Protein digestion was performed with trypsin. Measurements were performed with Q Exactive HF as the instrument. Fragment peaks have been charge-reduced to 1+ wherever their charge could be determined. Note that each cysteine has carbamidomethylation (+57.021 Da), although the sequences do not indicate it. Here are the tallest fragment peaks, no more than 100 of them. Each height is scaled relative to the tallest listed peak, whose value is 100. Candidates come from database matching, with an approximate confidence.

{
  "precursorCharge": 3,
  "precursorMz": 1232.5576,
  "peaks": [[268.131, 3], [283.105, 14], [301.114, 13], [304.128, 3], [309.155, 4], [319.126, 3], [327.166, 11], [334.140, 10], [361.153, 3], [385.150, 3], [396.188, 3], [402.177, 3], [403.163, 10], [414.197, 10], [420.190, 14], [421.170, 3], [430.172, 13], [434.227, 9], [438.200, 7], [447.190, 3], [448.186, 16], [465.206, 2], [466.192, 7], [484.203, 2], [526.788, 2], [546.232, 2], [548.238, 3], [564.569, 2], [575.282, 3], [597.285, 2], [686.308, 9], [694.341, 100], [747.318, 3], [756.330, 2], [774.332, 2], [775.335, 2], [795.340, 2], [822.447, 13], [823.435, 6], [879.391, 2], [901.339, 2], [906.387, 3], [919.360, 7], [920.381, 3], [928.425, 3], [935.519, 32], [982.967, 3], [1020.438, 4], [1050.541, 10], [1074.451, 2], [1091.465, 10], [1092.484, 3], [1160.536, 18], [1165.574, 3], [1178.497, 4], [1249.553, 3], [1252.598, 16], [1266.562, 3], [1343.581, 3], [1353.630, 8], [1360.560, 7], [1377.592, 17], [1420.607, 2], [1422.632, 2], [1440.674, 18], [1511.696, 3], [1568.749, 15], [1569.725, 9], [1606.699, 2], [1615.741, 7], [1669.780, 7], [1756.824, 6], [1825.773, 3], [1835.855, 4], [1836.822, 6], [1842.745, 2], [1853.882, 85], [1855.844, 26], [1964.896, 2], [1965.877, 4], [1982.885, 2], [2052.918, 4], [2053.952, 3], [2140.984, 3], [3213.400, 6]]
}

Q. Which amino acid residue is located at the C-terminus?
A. Lysine, written K.

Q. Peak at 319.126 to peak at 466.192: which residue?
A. The gap comes to 147.066. The residue that fits is phenylalanine (F), residue mass 147.068.

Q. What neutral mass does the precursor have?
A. Take the m/z, subtract 1.00728, multiply what remains by 3, and you get 3694.651 Da.

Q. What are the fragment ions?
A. 434.227 -> y4, 597.285 -> y5 +Y, 694.341 -> y6 +P, 822.447 -> y7 +K, 935.519 -> y8 +L, 1050.541 -> y9 +D, 1165.574 -> y10 +D, 1252.598 -> y11 +S, 1353.630 -> y12 +T, 1440.674 -> y13 +S, 1511.696 -> y14 +A, 1568.749 -> y15 +G, 1669.780 -> y16 +T, 1756.824 -> y17 +S, 1853.882 -> y18 +P, 1615.741 -> y32 2+, 319.126 -> b4, 466.192 -> b5 +F, 879.391 -> b9, 1835.855 -> y18-H2O, 1836.822 -> y18-NH3, 1964.896 -> y19-NH3, 982.967 -> y19-NH3 2+, 3213.400 -> y32-NH3, 301.114 -> b4-H2O, 448.186 -> b5-H2O, 774.332 -> b8-H2O, 775.335 -> b8-NH3, 1825.773 -> b19-NH3, 438.200 -> a5, 309.155 -> int PTQ-H2O, 327.166 -> int PTQ, 414.197 -> int PTQS, 447.190 -> int PYGE, 548.238 -> int PYGET

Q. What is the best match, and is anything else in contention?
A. SGSSFPTQSSGQGYNASAQPSTGASTSDDLKPYGETK
How sure: 0.99

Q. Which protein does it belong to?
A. RNA polymerase II degradation factor 1 (BJF96_g7693, A0AA44WD98), residues 786 to 822 (not unique: other genes encoding it, 1).